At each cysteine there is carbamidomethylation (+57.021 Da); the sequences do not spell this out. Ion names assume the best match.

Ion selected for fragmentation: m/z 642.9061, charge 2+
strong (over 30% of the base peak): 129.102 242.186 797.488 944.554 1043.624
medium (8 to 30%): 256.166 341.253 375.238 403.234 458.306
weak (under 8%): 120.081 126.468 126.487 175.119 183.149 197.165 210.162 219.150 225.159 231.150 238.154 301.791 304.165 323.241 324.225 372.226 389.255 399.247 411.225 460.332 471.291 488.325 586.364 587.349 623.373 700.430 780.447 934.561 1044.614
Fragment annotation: y7 797.488 | y8 944.554 | y9 1043.624 | b2 242.186 | b3 341.253 | internal KVF 375.238 | y4 458.306 | b3-H2O 323.241 | b4 488.325 | y7++ 399.247 | y1 175.119 | y6 700.430 | y10++ 586.364 | b2-NH3 225.159 | Imm-F 120.081 | internal PIEA 411.225 | y5 587.349 | b4-NH3 471.291 | internal PIEAIV 623.373 | b3-NH3 324.225
Interpretation: LKVFPIEAIVR
Chance of being right: 99%
Chemical formula: C62H105N15O14
Theoretical neutral mass: 1283.7965 Da
Mass error: +0.9 ppm
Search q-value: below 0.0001
From protein: Phosphoribosylaminoimidazole-succinocarboxamide synthase (SMACR_02892, A0A8S8ZIL8)
Protein's organism: Sordaria macrospora
Precursor neutral mass: 1283.798 Da

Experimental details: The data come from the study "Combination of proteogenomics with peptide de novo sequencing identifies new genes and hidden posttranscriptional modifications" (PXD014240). The sample is from Sordaria macrospora. The sample: strain: R19027 (wild type); genotype: wild type; genome: PRJNA391581; material: mycelium; time: 7 days; medium: BMM liquid medium; method: trypsin digestion, pH 8. Enzyme: trypsin.